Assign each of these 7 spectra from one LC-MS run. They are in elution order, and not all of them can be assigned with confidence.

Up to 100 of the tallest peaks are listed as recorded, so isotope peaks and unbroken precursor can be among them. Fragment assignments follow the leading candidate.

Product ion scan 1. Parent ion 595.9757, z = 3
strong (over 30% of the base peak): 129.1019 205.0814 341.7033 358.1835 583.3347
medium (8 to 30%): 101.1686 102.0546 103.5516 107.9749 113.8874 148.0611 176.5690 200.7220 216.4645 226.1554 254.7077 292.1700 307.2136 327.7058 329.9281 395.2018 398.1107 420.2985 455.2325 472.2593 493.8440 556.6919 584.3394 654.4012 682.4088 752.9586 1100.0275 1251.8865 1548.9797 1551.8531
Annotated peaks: 148.0611 -> y1 +E; 205.0814 -> y2 +G; 358.1835 -> b3 +RSN; 455.2325 -> b4 +P; 583.3347 -> b5 +K; 292.1700 -> b5(2+); 682.4088 -> b6 +V; 341.7033 -> b6(2+); 654.4012 -> a6; 226.1554 -> internal PK; 102.0546 -> imm. E; 584.3394 -> b5 13C
Sequence: RSNPKVLSEKQNAEGE (fairly high, 90%)
Mods: none | Precursor mass error: +2.0 ppm | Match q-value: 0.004

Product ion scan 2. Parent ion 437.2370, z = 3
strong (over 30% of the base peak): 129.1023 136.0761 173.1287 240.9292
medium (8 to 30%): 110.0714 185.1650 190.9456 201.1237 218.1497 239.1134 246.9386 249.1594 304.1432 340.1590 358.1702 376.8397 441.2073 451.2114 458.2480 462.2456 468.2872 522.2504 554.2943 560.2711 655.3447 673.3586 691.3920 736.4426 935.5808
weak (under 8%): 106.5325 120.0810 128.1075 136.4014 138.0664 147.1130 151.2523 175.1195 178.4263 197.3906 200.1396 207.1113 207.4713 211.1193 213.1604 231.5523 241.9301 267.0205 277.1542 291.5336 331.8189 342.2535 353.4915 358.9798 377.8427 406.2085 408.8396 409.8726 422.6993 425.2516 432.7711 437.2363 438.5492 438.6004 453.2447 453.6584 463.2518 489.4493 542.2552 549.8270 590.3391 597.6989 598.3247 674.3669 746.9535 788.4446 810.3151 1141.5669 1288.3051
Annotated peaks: no assignments
Sequence: no confident match

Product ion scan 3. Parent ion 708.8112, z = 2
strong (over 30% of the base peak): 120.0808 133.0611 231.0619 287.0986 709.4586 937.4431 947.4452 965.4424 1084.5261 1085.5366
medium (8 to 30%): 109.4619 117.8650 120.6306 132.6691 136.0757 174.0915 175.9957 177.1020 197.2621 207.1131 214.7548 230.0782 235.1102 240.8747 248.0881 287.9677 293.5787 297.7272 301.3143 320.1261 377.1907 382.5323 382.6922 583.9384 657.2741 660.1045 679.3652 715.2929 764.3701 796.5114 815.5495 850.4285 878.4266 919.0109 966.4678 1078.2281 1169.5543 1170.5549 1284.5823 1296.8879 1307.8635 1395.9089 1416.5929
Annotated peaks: 133.0611 -> y1 +N; 248.0881 -> y2 +D; 764.3701 -> b8; 382.6922 -> b8(2+); 878.4266 -> b10 +GG; 965.4424 -> b11 +S; 1169.5543 -> b13 +FG; 1284.5823 -> b14 +D; 230.0782 -> y2-H2O; 231.0619 -> y2-NH3; 287.0986 -> y3-H2O; 947.4452 -> b11-H2O; 207.1131 -> internal SF-CO; 235.1102 -> internal SF; 320.1261 -> internal FGD; 120.0808 -> imm. F; 136.0757 -> imm. Y; 1170.5549 -> b13 13C
Sequence: YRSVGGSGGGSFGDN (fairly high, 90%)
Mods: none | Precursor mass error: +0.9 ppm | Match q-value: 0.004

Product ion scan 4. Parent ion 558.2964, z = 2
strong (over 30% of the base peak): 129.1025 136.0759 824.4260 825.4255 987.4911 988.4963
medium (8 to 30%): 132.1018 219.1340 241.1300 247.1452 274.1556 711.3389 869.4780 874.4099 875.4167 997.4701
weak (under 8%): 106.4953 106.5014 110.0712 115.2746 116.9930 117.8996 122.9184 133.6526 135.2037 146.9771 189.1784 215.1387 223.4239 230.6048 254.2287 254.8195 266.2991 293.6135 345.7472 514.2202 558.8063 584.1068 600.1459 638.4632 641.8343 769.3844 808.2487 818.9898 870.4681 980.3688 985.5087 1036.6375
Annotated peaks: 132.1018 -> y1 +L; 219.1340 -> y2 +S; 824.4260 -> y8; 987.4911 -> y9 +Y; 274.1556 -> b2-H2O; 136.0759 -> imm. Y; 825.4255 -> y8 13C; 988.4963 -> y9 13C
Sequence: KYGTRYGASL (high, 98%)
Mods: none | Precursor mass error: +1.0 ppm | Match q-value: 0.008

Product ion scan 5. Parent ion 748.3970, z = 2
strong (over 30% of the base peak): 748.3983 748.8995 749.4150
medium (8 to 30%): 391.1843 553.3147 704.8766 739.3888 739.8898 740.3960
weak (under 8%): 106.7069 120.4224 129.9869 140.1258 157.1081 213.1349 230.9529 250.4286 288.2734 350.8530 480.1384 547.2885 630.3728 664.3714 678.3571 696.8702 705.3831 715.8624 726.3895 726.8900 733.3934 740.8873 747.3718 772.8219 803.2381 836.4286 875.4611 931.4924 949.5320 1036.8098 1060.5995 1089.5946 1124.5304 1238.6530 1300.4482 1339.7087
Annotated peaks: 391.1843 -> y4; 547.2885 -> y5 +R; 875.4611 -> y9; 1238.6530 -> y12 +YSL; 1339.7087 -> y13 +T; 678.3571 -> b6; 836.4286 -> b8 +SA; 949.5320 -> b9 +L; 553.3147 -> b10(2+) +R; 931.4924 -> b9-H2O; 739.3888 -> parent-H2O(2+); 739.8898 -> parent-NH3(2+); 748.3983 -> parent(2+); 740.3960 -> parent-NH3(2+) 13C; 748.8995 -> parent(2+) 13C
Sequence: RTYSLGSALRPSTS (high, 99%)
Mods: none | Precursor mass error: +0.3 ppm | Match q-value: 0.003

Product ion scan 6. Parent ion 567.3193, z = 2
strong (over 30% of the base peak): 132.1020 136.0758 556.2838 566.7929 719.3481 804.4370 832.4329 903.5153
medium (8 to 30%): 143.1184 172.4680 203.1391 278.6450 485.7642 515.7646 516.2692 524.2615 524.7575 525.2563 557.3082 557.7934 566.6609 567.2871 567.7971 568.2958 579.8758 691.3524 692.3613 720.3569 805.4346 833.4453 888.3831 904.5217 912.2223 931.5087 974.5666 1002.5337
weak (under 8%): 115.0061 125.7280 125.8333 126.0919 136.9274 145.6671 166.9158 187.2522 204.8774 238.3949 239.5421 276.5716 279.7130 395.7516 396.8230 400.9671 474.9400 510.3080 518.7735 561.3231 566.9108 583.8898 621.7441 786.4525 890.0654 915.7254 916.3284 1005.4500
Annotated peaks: 132.1020 -> y1 +L; 203.1391 -> y2 +A; 556.2838 -> b5; 278.6450 -> b5(2+); 719.3481 -> b6 +Y; 832.4329 -> b7 +I; 931.5087 -> b8 +V; 1002.5337 -> b9 +A; 691.3524 -> a6; 804.4370 -> a7; 136.0758 -> imm. Y; 692.3613 -> a6 13C; 720.3569 -> b6 13C; 805.4346 -> a7 13C
Sequence: RPSSQYIVAL (fairly high, 90%)
Mods: none | Precursor mass error: -0.0 ppm | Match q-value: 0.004

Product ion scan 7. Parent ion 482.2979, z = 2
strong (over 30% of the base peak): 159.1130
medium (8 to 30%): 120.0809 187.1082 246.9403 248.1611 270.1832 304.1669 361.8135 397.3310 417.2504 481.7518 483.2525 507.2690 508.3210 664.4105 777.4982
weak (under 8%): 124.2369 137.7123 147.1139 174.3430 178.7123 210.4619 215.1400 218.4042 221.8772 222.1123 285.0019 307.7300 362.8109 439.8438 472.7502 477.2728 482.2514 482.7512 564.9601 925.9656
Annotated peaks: 147.1139 -> y1 +K; 248.1611 -> y2 +T; 508.3210 -> y4 +FI; 664.4105 -> y6 +GV; 777.4982 -> y7 +I; 187.1082 -> b2 +SV; 159.1130 -> a2; 215.1400 -> internal IT; 270.1832 -> internal VIG; 304.1669 -> internal GVF; 417.2504 -> internal IGVF; 120.0809 -> imm. F
Sequence: SVIGVFITK (fairly high, 90%)
Mods: none | Precursor mass error: +1.2 ppm | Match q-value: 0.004

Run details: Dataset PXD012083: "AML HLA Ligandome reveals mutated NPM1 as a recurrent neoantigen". Sampled organism(s): Homo sapiens. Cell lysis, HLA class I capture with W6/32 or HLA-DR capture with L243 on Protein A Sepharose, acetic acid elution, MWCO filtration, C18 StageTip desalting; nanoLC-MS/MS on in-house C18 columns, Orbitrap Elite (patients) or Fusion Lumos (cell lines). Enzyme field: none; sample not digested. The fragments were produced by HCD.